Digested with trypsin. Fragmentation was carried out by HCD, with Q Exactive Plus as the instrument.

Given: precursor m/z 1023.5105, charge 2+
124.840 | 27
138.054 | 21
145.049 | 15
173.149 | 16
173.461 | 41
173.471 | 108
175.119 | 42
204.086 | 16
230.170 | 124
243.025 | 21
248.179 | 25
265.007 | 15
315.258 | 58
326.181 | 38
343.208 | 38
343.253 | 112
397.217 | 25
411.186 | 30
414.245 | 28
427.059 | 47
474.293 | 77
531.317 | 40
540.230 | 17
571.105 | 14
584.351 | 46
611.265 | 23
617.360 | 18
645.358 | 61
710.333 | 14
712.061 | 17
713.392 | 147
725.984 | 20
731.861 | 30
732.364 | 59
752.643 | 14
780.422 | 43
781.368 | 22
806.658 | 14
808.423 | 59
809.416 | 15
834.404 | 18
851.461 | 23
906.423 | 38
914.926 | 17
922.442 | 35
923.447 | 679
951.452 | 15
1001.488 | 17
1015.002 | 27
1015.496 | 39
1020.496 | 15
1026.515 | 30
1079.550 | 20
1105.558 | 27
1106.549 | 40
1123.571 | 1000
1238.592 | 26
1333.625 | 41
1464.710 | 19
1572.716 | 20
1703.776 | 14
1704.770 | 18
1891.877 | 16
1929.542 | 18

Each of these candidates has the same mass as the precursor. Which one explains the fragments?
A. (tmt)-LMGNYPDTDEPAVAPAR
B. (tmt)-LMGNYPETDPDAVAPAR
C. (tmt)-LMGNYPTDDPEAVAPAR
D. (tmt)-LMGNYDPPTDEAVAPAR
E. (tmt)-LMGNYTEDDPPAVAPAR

Choice D ((tmt)-LMGNYDPPTDEAVAPAR). Matched b and y ion counts: 14 for A, 12 for B, 14 for C, 18 for D and 12 for E.

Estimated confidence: almost certain
What each peak is: {"y1": 175.119, "whole tag": 230.170, "a1": 315.258, "y3-17": 326.181, "y3": 343.208, "b1": 343.253, "y4-17": 397.217, "internal DPPT": 411.186, "y4": 414.245, "b2": 474.293, "b3": 531.317, "internal PPTDE": 540.230, "y6": 584.351, "internal PPTDEA": 611.265, "a4": 617.360, "b4": 645.358, "y7": 713.392, "a5": 780.422, "b5": 808.423, "b6-17": 906.423, "b6": 923.447, "prec-17^2+": 1015.002, "prec-17^2+ M+1": 1015.496, "b7": 1020.496, "y10": 1026.515, "y11-18": 1105.558, "y11-17": 1106.549, "y11": 1123.571, "y12": 1238.592, "b10": 1333.625, "y15": 1572.716, "y16": 1703.776, "y16 M+1": 1704.770}